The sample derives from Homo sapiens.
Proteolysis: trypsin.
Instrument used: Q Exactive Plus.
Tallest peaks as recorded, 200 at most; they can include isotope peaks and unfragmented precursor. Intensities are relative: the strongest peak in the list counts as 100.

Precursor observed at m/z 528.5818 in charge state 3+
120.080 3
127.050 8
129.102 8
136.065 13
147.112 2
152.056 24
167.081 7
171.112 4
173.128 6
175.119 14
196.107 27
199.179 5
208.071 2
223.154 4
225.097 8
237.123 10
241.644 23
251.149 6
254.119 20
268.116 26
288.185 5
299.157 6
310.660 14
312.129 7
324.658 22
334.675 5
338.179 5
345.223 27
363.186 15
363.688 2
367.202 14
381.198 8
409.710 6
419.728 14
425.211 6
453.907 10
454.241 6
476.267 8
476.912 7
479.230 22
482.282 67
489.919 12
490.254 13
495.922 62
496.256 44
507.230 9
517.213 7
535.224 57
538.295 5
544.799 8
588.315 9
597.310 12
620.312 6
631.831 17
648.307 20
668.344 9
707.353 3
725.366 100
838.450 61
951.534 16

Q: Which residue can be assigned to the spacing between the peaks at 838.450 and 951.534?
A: The gap equals 113.084 and corresponds to leucine or isoleucine (L/I), which has a residue mass of 113.084.

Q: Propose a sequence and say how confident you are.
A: GS[Phospho]PSSHLLGADHGLR
ID confidence: secure

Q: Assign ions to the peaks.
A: 175.12 y1, 345.22 y3, 482.28 y4, 241.64 y4(2+), 597.31 y5, 299.16 y5(2+), 668.34 y6, 334.68 y6(2+), 725.37 y7, 363.19 y7(2+), 838.45 y8, 419.73 y8(2+), 951.53 y9, 476.27 y9(2+), 544.80 y10(2+), 588.32 y11(2+), 631.83 y12(2+), 453.91 y13(3+), 707.35 y7-H2O, 127.05 b2-H3PO4, 535.22 b6-H3PO4, 268.12 b6-H3PO4(2+), 648.31 b7-H3PO4, 324.66 b7-H3PO4(2+), 381.20 b8-H3PO4(2+), 409.71 b9-H3PO4(2+), 495.92 precursor-H3PO4(3+), 171.11 int(LG), 223.15 int(HL-CO), 225.10 int(SH), 251.15 int(HL), 312.13 int(SSH), 338.18 int(SHL), 425.21 int(SSHL), 363.69 y7(2+)+i, 454.24 y13(3+)+i, 496.26 precursor-H3PO4(3+)+i